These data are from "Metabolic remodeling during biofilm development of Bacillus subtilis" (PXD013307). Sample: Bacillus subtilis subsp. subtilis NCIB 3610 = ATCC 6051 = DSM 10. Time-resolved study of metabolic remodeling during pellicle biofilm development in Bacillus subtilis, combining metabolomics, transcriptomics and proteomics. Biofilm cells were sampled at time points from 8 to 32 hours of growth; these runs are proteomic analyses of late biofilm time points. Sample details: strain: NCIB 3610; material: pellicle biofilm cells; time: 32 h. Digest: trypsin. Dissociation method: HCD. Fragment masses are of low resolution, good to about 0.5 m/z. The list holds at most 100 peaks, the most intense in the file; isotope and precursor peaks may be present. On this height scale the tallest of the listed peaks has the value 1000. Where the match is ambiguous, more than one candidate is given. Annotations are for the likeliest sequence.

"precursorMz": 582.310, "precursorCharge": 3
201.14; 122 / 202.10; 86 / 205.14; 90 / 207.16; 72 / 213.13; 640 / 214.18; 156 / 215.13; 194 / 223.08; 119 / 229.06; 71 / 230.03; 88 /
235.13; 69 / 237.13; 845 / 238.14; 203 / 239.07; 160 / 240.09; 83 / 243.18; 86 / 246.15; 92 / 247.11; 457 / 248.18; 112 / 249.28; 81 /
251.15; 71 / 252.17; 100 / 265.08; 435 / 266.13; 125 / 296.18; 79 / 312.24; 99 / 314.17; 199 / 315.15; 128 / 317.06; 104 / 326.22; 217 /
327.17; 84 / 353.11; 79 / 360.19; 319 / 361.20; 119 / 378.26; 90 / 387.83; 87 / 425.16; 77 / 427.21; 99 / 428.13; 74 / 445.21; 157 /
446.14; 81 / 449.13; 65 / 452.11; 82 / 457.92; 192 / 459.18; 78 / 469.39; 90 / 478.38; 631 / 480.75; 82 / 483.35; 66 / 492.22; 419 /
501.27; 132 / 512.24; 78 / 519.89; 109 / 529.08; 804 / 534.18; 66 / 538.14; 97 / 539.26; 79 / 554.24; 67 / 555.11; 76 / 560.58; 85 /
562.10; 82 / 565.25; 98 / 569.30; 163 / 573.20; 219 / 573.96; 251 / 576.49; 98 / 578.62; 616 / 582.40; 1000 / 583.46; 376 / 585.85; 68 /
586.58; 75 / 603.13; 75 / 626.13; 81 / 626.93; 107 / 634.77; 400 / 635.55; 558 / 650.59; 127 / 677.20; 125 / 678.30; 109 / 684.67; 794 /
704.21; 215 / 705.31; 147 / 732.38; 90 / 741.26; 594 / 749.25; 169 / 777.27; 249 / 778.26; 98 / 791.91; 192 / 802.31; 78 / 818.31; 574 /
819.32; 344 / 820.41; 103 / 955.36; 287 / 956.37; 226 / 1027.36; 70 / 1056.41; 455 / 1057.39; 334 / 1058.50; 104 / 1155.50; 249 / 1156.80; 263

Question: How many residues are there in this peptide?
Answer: Residue count: 15.

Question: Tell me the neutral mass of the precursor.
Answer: 1743.908 Da = 3 × (m/z − 1.00728).

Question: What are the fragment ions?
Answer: 246.15 y2 +AR, 317.06 y3 +A, 445.21 y4 +Q, 573.20 y5 +Q, 704.21 y6 +M, 818.31 y7 +N, 955.36 y8 +H, 478.38 y8^2+, 1056.41 y9 +T, 529.08 y9^2+, 1155.50 y10 +V, 578.62 y10^2+, 634.77 y11^2+ +I, 684.67 y12^2+ +V, 265.08 b2 +YT, 229.06 y2-17, 427.21 y4-18, 459.18 b4-18, 237.13 a2, 449.13 a4, 741.26 y13^2+ or b13-18^2+, 576.49 precursor-18^3+, 819.32 y7 isotope, 1057.39 y9 isotope

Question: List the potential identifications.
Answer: YTIVIVTHNMQQAAR
Confidence: 99%

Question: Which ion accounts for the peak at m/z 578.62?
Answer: The m/z 578.62 peak is y10^2+, meaning the last 10 residues (VTHNMQQAAR), charge 2+.

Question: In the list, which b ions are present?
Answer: b2.

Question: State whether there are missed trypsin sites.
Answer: The peptide contains none.

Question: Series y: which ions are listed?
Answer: y2, y3, y4, y5, y6, y7, y8, y9, y10, y11 and y12.